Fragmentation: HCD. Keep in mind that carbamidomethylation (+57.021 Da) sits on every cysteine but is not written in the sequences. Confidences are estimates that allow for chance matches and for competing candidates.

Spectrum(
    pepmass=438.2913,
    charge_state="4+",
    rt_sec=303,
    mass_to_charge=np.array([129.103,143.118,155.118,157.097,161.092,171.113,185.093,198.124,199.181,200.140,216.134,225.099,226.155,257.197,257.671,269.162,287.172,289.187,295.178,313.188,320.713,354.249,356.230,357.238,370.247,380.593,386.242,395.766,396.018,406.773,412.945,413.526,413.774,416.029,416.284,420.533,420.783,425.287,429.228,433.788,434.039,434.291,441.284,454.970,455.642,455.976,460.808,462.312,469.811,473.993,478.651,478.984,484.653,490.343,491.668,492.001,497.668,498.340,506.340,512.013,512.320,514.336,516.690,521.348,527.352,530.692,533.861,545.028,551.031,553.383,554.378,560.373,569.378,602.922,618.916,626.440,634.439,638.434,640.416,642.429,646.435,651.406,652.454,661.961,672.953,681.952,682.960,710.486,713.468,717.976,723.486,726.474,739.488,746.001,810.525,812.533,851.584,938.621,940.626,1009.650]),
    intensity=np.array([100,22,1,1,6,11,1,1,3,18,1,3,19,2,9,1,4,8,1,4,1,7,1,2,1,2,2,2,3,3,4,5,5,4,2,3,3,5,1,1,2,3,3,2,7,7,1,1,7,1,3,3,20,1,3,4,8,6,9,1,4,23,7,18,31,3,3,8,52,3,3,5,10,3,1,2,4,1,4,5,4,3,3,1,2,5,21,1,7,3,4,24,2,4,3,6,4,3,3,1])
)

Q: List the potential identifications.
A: {"VAKSPKKAKVAKPKKAA": "99%"}

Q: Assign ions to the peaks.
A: 143.118 a2; 157.097 int SP-CO; 161.092 y2; 171.113 b2; 185.093 int SP; 198.124 int KS-H2O; 200.140 int AK; 216.134 int KS; 226.155 int PK; 257.197 int KK; 257.671 y5 2+; 269.162 int AKS-H2O; 287.172 int AKS; 289.187 y3; 295.178 int KSP-H2O; 313.188 int KSP; 354.249 int PKK; 357.238 y7 2+; 370.247 b7 2+; 380.593 y11 3+; 386.242 b4; 395.766 y15 4+; 406.773 y8 2+; 412.945 b12 3+; 413.526 y16 4+; 413.774 y16 4+ isotope; 425.287 int PKKA; 433.788 prec-H2O 4+; 434.039 prec-NH3 4+; 434.291 prec-NH3 4+ isotope; 441.284 int KSPK; 455.642 y13 3+; 455.976 y13 3+ isotope; 460.808 b9-H2O 2+; 462.312 y9-NH3 2+; 469.811 b9 2+; 484.653 y14 3+; 506.340 y10 2+; 514.336 y5; 527.352 y15 3+; 530.692 b15 3+; 551.031 y16 3+; 553.383 int PKKAK; 554.378 b16 3+; 618.916 b12 2+; 634.439 y12 2+; 642.429 y6; 652.454 int PKKAKV; 682.960 y13 2+; 713.468 y7; 726.474 y14 2+; 739.488 b7; 810.525 b8; 812.533 y8; 938.621 b9; 940.626 y9